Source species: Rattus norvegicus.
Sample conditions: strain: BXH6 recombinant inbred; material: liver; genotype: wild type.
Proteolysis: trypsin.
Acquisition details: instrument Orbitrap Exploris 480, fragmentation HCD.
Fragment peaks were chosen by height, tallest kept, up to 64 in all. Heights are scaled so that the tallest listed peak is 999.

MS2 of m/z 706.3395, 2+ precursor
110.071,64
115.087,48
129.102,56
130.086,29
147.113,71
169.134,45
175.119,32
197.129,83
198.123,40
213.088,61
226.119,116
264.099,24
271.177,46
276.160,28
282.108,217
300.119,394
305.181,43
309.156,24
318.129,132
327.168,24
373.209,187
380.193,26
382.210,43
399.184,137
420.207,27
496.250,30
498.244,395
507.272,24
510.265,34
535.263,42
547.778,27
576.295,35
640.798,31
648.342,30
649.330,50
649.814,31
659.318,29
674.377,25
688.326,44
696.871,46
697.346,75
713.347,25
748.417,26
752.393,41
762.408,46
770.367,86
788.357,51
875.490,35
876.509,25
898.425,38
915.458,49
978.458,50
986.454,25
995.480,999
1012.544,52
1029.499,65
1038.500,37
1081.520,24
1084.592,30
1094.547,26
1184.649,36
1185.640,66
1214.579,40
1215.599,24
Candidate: [Acetyl]-STSVPQGHNWTR
Confidence: high, 99%
Monoisotopic mass: 1410.6640 Da | Bonds covered: 6 of 11 | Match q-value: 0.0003 | Protein match: Chchd8 protein (Coa4, A0A8I6GLA4) | Location: 2-13 | Precursor neutral mass: 1410.664 Da | Stretches of unproven order: S1-S3, H8-T11
Peaks accounted for: 110.07 imm H; 169.13 internal VP-CO; 175.12 y1; 197.13 internal VP; 198.12 internal PQ-CO; 213.09 b2-H2O; 226.12 internal PQ; 300.12 b3-H2O; 318.13 b3; 382.21 internal VPQG; 399.18 b4-H2O; 498.24 y8++; 547.78 y9++; 713.35 y5; 770.37 y6; 898.43 y7; 978.46 y8-NH3; 995.48 y8; 1094.55 y9